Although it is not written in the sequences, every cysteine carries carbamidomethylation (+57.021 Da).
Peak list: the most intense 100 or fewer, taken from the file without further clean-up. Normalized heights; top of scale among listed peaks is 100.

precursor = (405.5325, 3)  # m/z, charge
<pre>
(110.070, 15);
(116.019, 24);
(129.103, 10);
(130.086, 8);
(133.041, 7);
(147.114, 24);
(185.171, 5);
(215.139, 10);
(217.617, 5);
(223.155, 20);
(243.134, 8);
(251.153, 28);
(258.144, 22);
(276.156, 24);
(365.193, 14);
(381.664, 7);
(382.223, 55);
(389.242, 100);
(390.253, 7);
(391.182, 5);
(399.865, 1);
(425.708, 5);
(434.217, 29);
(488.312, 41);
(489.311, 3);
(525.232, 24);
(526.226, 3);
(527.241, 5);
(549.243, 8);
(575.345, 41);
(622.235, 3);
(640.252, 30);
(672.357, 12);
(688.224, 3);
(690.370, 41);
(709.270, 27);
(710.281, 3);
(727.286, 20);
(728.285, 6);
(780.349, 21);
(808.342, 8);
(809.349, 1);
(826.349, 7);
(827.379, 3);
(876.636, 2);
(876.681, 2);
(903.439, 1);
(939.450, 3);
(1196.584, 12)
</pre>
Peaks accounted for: 147.11 [y(1)] | 276.16 [y(2)] | 389.24 [y(3)] | 488.31 [y(4)] | 575.35 [y(5)] | 690.37 [y(6)] | 425.71 [y(7)^2] | 251.15 [b(2)] | 365.19 [b(4)] | 525.23 [b(5)] | 640.25 [b(6)] | 727.29 [b(7)] | 826.35 [b(8)] | 939.45 [b(9)] | 129.10 [y(1)-H2O] | 130.09 [y(1)-NH3] | 258.14 [y(2)-H2O] | 672.36 [y(6)-H2O] | 622.24 [b(6)-H2O] | 709.27 [b(7)-H2O] | 808.34 [b(8)-H2O] | 223.16 [a(2)] | 399.87 [precursor-NH3^3] | 215.14 [internal LE-CO] | 243.13 [internal LE] | 110.07 [imm. H] | 489.31 [y(4)+i] | 728.29 [b(7)+i] | 809.35 [b(8)-H2O+i]
Leading candidate: HIGGCDSVLEK, probability 0.99
Elemental formula: C50H83N15O18S
Calculated monoisotopic mass: 1213.5761 Da
Precursor error: -0.4 ppm
Bond coverage: 8 of 10
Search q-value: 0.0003
Protein: Glutaredoxin (LOC101493651, A0A1S2YBK7)
Residues: 92-102
Taxon: Cicer arietinum

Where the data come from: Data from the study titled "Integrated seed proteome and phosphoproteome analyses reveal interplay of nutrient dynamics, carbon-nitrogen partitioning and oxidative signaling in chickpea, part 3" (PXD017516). Sample organism: Cicer arietinum. Sample conditions: material: seed; extract: TiO2 phosphopeptide enrichment. For digestion, trypsin was used. These spectra were measured on TripleTOF 6600.